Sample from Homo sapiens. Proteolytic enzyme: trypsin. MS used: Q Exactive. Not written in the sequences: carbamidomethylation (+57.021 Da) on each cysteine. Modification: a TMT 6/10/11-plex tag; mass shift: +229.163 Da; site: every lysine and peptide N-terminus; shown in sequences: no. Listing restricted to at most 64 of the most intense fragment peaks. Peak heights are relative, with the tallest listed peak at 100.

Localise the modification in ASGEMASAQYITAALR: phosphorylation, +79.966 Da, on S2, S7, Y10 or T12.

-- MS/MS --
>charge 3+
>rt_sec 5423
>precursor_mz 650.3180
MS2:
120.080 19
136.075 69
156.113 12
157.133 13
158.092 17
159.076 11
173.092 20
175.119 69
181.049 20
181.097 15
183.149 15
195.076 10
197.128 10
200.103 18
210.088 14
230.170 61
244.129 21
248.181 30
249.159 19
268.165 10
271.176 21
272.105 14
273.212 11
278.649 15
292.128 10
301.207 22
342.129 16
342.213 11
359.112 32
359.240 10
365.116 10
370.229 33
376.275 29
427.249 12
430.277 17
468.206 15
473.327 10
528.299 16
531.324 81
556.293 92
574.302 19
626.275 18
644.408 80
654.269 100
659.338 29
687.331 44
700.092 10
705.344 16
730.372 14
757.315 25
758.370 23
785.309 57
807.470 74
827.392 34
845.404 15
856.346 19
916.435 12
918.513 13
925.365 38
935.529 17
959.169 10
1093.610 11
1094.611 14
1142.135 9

site: S2 | peptide: AS[+79.9663]GEMASAQYITAALR. Putting the modification on S2 matches b4+ at 654.269, b5+ at 785.309 and b6+ at 856.346; putting it on S7 does not. With the modification on S2 there is a fit to b4+ at 654.269, b5+ at 785.309 and y7+ at 807.470; with it on Y10 there is not. Evidence: y5+ at 531.324, y6+ at 644.408 and b4+ at 654.269. Fits S2. Does not fit T12.

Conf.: 99%
Annotation:
654.269 → b4+
556.293 → b4-H3PO4+
531.324 → y5+
644.408 → y6+
807.470 → y7+
136.075 → immonium Y
175.119 → y1+
230.170 → whole tag
785.309 → b5+
687.331 → b5-H3PO4+
925.365 → b7-H2O+
370.229 → b2-H3PO4+
757.315 → a5+
758.370 → b6-H3PO4+
301.207 → b1+
271.176 → y2-NH3+
244.129 → internal-TAA
173.092 → internal-TA
574.302 → y11-NH3++
856.346 → b6+
200.103 → internal-AQ
626.275 → a4+
158.092 → y1-NH3+
430.277 → y4+
935.529 → y8+
845.404 → b7-H3PO4+
468.206 → b2+
916.435 → b8-H3PO4+
427.249 → b3-H3PO4+
342.213 → y3-NH3+
159.076 → internal-AS
273.212 → a1+
359.240 → y3+
292.128 → internal-QY